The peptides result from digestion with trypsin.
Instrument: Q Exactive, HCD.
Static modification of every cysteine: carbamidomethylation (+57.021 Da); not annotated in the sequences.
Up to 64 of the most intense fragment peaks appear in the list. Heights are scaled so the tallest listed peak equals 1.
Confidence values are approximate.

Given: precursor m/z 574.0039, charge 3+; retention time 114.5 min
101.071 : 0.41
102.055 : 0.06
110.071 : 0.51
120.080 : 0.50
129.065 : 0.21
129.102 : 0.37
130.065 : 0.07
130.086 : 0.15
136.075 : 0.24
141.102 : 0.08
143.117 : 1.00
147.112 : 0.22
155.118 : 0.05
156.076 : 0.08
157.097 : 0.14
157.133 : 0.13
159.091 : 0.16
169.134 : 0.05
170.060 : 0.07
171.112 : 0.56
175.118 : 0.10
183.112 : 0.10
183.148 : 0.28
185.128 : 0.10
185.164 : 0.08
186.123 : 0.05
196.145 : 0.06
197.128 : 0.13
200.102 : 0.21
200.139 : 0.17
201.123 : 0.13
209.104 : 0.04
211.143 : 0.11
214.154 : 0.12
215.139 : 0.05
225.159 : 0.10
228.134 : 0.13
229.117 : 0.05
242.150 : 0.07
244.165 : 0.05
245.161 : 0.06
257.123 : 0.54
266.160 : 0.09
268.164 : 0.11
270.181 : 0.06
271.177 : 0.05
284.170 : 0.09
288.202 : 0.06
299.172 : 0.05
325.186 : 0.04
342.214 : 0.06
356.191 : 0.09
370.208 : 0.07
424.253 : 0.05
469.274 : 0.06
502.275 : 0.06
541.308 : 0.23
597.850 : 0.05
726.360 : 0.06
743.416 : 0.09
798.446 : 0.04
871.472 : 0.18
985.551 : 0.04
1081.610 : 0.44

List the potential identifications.
GIVGAQIPLGAGLAFAHK
Confidence in the match: 0.99
Close rivals: none found

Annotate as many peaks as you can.
101.071 (imm Q) | 110.071 (imm H) | 120.080 (imm F) | 129.065 (internal GA) | 129.102 (y1-H2O) | 130.086 (y1-NH3) | 143.117 (a2) | 147.112 (y1) | 157.097 (internal VG) | 157.133 (internal LA-CO) | 171.112 (b2) | 183.148 (internal IP-CO) | 185.128 (internal LA) | 200.102 (internal AQ) | 209.104 (internal AH) | 211.143 (internal IP) | 214.154 (internal QI-CO) | 228.134 (internal VGA) | 242.150 (internal QI) | 257.123 (internal GAQ) | 266.160 (y2-H2O) | 268.164 (internal PLG) | 270.181 (b3) | 284.170 (y2) | 299.172 (internal LGAG) | 356.191 (internal VGAQ) | 370.208 (internal GAQI) | 502.275 (y4) | 541.308 (y11(2+)) | 597.850 (y12(2+)) | 743.416 (y7) | 871.472 (y9) | 1081.610 (y11)